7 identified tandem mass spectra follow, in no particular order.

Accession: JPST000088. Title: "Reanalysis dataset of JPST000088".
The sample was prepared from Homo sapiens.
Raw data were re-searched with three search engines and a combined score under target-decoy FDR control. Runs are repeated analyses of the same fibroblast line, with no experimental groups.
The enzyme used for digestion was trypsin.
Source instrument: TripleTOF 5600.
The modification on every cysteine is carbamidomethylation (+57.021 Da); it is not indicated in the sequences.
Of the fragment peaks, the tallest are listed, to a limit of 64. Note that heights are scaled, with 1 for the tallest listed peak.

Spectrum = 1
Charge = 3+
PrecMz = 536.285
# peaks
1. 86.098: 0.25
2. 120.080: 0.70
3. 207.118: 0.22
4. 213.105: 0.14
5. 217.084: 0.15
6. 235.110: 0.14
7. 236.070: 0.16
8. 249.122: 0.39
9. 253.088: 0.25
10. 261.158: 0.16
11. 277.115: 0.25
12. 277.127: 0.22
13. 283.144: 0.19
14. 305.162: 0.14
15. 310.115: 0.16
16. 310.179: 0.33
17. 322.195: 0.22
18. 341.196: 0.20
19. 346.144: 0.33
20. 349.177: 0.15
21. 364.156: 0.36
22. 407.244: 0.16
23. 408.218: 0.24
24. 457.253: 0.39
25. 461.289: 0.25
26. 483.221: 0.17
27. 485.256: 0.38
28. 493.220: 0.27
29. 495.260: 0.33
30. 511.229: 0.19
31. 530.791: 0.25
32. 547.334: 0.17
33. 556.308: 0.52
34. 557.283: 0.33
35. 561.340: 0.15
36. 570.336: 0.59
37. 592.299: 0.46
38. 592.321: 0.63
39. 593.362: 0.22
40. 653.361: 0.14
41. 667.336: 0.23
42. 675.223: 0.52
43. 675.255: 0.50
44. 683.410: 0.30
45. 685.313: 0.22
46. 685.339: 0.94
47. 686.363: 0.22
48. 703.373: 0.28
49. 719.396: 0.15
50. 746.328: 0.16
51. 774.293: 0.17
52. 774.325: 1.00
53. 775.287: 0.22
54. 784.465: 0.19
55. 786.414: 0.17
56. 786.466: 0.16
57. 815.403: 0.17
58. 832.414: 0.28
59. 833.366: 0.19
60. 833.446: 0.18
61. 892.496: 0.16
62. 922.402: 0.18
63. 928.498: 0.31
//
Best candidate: FESFPAGSTLIFYK (confidence 99%)
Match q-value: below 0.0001
What each peak is:
Imm-L/I 86.098
Imm-F 120.080
a2 249.122
b2 277.115
y2 310.179
b3-H2O 346.144
b3 364.156
y3 457.253
b4-H2O 493.220
b4 511.229
y4 570.336
y5 683.410
y6 784.465
y8 928.498

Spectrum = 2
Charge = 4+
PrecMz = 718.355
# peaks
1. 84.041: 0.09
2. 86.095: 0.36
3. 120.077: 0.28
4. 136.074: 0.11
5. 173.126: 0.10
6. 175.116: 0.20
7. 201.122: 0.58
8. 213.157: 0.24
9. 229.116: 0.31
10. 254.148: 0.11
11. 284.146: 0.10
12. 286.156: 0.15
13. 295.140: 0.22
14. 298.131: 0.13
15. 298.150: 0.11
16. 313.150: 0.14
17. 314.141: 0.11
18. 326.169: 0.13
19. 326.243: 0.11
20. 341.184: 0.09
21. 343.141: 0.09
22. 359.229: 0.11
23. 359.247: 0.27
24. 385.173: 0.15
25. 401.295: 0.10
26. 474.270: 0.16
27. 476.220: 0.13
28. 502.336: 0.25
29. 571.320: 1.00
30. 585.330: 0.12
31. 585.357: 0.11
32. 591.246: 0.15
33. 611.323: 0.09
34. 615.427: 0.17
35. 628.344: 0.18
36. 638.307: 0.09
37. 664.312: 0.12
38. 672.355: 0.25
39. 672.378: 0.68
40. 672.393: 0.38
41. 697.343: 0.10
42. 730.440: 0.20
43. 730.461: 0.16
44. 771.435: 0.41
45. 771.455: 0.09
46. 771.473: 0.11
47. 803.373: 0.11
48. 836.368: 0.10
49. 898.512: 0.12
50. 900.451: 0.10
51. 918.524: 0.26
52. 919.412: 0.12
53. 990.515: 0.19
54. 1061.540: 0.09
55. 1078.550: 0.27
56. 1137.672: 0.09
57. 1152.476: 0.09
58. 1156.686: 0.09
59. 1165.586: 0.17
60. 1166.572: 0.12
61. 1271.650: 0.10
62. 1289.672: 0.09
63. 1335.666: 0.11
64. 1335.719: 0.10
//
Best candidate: DLSSPSQYDTGVALTGLSCFVTPDLAR (confidence 90%)
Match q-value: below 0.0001
What each peak is:
Imm-L/I 86.095
Imm-Y 136.074
y1 175.116
a2 201.122
b2 229.116
int. PSQ-H2O 295.140
int. PSQ 313.150
y3 359.247
b4-H2O 385.173
y4 474.270
y5 571.320
int. PSQYD 591.246
y6 672.378
y7 771.435
y9 1078.550
y10 1165.586
y12 1335.666

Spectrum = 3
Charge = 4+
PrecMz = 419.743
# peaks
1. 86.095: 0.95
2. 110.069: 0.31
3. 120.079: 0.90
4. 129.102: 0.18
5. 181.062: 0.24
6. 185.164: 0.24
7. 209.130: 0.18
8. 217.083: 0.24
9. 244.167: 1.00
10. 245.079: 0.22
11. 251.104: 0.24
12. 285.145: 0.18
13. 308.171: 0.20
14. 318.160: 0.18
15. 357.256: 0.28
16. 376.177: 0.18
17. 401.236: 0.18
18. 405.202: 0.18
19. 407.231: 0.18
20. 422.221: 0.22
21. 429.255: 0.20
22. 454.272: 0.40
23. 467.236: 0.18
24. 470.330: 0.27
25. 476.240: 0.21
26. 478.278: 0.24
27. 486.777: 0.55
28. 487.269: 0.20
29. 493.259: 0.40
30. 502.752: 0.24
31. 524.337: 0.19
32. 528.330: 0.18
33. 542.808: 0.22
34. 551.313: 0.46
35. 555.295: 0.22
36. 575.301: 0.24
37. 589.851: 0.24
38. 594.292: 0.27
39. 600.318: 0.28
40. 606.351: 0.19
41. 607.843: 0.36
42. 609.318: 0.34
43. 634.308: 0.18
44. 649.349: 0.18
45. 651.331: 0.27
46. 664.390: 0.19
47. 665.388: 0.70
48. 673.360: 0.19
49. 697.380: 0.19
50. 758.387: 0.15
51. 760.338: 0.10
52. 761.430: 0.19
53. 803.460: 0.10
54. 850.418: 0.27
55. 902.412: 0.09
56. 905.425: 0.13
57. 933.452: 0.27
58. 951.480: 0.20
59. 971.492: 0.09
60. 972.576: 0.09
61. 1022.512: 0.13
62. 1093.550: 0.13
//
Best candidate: IEGHQDAVTAALLIPK (confidence 90%)
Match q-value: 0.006
What each peak is:
Imm-L/I 86.095
Imm-H 110.069
y2 244.167
y3 357.256
b7²⁺ 376.177
b9-H2O²⁺ 467.236
y4 470.330
b9²⁺ 476.240
b10-H2O²⁺ 502.752
b8 850.418
b9-H2O 933.452
b9 951.480
b10 1022.512
b11 1093.550

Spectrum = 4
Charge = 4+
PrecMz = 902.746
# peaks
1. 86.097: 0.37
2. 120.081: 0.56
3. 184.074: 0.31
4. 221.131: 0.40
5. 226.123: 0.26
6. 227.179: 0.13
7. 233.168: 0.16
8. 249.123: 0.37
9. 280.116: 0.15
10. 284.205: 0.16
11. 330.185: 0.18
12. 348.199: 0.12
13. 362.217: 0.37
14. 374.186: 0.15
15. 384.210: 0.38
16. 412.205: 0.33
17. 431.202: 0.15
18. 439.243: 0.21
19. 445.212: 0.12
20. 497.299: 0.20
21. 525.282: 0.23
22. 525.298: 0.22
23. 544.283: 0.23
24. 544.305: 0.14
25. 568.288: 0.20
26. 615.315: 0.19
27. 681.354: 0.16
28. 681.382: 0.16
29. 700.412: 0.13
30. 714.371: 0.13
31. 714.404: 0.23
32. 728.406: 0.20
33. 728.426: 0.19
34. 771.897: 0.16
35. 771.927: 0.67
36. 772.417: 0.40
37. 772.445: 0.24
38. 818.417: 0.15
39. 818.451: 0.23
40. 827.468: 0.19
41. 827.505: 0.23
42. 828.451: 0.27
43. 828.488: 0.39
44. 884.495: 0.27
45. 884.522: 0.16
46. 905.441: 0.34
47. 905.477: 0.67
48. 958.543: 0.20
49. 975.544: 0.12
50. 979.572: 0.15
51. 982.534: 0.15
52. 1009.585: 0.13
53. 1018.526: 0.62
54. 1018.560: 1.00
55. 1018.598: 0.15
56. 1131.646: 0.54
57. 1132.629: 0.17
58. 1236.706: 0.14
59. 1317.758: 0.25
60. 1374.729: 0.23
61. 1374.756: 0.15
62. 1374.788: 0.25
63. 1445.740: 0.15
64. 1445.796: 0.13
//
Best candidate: LGIMELAVGLTSCFVTFLLPAGWILSHLETYR (confidence 90%)
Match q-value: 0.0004
What each peak is:
Imm-L/I 86.097
Imm-F 120.081
int. MELA 445.212
int. PAGWI 525.282
b5 544.283
y5 681.354
a7 700.412
y12-H2O²⁺ 714.371
b7 728.406
y13²⁺ 771.897
y6 818.417
b8 827.468
y14²⁺ 828.451
b9 884.495
y7 905.441
y16²⁺ 958.543
b10-H2O 979.572
y8 1018.526
y11 1374.729
y12 1445.740

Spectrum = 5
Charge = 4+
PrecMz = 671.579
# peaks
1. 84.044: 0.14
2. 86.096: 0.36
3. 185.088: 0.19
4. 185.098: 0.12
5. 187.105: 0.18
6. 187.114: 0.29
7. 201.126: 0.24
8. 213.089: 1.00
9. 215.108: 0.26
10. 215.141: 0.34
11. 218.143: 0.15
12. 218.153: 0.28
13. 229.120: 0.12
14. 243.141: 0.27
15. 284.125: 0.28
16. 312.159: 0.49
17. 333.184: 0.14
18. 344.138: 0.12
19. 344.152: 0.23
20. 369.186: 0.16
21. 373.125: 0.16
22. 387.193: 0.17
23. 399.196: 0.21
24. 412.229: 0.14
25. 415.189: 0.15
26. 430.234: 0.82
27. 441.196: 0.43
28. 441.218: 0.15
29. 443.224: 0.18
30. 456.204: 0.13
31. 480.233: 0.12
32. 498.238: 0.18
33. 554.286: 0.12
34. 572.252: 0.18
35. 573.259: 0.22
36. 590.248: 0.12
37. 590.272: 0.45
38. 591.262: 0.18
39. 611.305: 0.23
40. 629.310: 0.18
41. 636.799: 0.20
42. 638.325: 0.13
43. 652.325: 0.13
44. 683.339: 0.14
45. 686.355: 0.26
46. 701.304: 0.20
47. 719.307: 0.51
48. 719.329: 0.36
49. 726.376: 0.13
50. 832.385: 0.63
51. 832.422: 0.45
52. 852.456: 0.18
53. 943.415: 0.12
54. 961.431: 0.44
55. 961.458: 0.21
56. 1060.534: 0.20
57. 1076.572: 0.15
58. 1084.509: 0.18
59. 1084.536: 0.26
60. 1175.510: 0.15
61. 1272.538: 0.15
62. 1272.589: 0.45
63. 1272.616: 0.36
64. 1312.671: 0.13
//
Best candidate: LEGDLTGPSVDVEVPDVELECPDAK (confidence 90%)
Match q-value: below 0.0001
What each peak is:
Imm-E-H2O 84.044
Imm-L/I 86.096
y2-NH3 201.126
a2 215.141
y2 218.153
b2 243.141
int. PDA 284.125
int. VPD 312.159
y3 333.184
a4 387.193
y4-H2O 412.229
b4 415.189
y4 430.234
int. PDVEL 554.286
y5-H2O 572.252
y5 590.272
b6-H2O 611.305
b6 629.310
y11²⁺ 636.799
y6-H2O 701.304
y6 719.307
y7 832.385
y8-H2O 943.415
y8 961.431
b11 1084.509
y10 1175.510
y11 1272.589

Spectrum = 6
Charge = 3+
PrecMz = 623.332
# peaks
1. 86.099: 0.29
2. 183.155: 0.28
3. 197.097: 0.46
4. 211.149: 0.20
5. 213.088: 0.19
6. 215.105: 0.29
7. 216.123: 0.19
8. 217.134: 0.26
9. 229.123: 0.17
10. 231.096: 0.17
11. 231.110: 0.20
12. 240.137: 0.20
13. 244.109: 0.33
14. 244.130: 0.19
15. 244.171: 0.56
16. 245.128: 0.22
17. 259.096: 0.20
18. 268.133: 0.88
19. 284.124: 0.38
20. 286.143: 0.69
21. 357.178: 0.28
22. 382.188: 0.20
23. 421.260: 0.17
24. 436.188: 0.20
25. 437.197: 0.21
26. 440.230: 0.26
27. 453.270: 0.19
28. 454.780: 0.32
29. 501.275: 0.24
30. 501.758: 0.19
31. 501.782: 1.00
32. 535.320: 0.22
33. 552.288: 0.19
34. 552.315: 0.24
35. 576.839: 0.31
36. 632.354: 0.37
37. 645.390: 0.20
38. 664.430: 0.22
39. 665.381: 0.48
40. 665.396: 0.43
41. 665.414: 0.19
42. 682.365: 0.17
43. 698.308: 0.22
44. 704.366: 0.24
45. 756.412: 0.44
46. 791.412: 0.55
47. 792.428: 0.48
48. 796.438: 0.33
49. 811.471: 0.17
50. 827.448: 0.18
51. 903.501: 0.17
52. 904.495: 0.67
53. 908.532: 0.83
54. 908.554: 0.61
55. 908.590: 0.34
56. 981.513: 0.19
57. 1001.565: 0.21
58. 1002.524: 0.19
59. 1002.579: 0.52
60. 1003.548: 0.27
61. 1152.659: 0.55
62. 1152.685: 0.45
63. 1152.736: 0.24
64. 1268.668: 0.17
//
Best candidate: [Acetyl]-ATAATEEPFPFHGLLPK (confidence 90%)
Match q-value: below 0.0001
What each peak is:
Imm-L/I 86.099
b2-H2O 197.097
b2 215.105
int. TAA 244.130
y2 244.171
b3-H2O 268.133
b3 286.143
b4 357.178
int. PFH 382.188
int. HGLL 421.260
y8²⁺ 454.780
y10²⁺ 576.839
y11-H2O²⁺ 632.354
y6 664.430
int. PFHGLL 665.381
b7-H2O 698.308
y13²⁺ 756.412
y7 811.471
y15²⁺ 827.448
y8 908.532
y10 1152.659

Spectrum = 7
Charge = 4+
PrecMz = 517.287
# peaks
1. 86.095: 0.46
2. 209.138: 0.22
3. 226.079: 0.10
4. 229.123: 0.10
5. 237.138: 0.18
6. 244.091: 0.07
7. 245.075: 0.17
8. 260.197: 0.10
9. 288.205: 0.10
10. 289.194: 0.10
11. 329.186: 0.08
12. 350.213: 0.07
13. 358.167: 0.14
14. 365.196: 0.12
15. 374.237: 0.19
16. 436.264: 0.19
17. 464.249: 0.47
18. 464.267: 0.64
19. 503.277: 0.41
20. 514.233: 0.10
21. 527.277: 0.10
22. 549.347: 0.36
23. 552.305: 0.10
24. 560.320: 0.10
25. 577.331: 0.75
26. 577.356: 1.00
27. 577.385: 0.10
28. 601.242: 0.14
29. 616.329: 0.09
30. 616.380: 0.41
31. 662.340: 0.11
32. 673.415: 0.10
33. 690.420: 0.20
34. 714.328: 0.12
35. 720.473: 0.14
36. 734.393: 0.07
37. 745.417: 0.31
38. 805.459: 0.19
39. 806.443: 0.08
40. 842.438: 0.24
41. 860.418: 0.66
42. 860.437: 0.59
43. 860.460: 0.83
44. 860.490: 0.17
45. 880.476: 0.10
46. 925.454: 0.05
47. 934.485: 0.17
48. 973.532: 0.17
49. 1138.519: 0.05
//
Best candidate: GPYARAMLGMKLSLPYGLK (confidence 90%)
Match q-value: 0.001
What each peak is:
Imm-L/I 86.095
y2 260.197
b5-H2O 527.277
y5 577.331
b6 616.329
y6 690.420
b14²⁺ 745.417
b8-H2O 842.438
b8 860.437